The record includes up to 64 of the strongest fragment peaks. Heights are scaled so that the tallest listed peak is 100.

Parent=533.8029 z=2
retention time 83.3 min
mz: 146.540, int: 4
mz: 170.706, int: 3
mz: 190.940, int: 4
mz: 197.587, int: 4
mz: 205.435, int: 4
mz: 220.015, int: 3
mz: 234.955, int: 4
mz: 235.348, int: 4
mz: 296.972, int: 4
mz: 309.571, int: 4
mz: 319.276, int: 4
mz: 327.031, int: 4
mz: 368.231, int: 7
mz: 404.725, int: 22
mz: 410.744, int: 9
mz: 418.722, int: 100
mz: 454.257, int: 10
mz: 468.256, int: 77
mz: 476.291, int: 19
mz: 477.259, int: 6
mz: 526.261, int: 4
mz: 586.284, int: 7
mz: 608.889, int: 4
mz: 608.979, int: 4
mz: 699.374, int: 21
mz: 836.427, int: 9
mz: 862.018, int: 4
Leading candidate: DRQSVLHVL
Confidence: near certain
Elemental formula: C46H79N15O14
Mass error: -1.7 ppm
Explained intensity: 69%
Backbone bonds with an ion: 5 of 8
Protein match: NFX1-type zinc finger-containing protein 1 (ZNFX1, Q9P2E3)
Taxon: Homo sapiens
Observed mass: 1065.591 Da
Stretches of unproven order: R2-V5
What each peak is: 368.231 (y3); 418.722 (b7²⁺); 468.256 (b8²⁺); 476.291 (y8²⁺); 586.284 (b5); 699.374 (b6); 836.427 (b7)

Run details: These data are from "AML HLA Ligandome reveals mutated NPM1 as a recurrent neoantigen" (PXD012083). This one is from Homo sapiens. Sample details: material: peripheral blood mononuclear cells; clinical group: acute myeloid leukemia; extract: HLA-bound peptides (immunoprecipitation). The analysis was done without digesting the sample with a protease. For these spectra the fragmentation method was CID.